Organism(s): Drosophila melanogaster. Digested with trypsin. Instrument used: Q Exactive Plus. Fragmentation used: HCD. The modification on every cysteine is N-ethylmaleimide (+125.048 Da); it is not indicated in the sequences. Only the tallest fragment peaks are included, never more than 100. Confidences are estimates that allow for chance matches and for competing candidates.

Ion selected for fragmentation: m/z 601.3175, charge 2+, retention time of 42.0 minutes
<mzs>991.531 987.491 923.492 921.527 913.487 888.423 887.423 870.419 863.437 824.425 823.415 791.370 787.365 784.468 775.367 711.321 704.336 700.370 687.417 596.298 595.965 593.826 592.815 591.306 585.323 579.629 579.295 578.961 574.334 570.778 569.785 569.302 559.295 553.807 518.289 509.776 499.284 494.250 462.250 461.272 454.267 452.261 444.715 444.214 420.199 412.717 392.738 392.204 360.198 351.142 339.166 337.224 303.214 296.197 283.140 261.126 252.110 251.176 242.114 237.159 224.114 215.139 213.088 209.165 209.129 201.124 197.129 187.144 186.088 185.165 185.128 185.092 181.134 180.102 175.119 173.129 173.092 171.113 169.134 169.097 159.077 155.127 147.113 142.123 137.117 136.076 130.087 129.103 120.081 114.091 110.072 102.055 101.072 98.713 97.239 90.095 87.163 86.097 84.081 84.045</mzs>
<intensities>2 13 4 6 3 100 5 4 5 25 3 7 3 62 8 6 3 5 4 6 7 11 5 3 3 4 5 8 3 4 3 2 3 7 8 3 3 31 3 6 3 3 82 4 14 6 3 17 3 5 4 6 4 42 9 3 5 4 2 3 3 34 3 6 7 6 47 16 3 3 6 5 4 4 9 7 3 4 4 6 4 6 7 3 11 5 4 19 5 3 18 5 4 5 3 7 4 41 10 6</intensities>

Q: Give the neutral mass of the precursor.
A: 1200.620 Da [(m/z − 1.00728) × 2].

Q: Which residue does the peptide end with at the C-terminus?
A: Lysine [K].

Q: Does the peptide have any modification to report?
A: Affirmative: oxidation on M6 and a heavy SILAC label on K11.

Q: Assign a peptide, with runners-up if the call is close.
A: LTVPSM(ox)EATTK(+8) 0.99

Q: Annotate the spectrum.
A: imm E-H2O (84.05); imm L/I (86.10); imm E (102.06); y1-H2O (137.12); y1 (155.13); int. AT (173.09); int. TV-CO (173.13); int. PS (185.09); a2 (187.14); b2-H2O (197.13); int. TV (201.12); b2 (215.14); b3-H2O (296.20); y8-CH4SO++ (412.72); y8++ (444.72); y9-CH4SO++ (462.25); y9++ (494.25); y6 (704.34); y7 (791.37); y8-CH4SO (824.43); y8-H2O (870.42); y8 (888.42); y9-CH4SO (923.49); y9 (987.49)

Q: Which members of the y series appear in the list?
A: y1, y6, y7, y8 and y9.

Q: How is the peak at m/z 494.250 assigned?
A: m/z 494.250: y9++, the last 9 residues (VPSMEATTK), charge 2+.

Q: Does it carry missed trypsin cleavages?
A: No site was missed.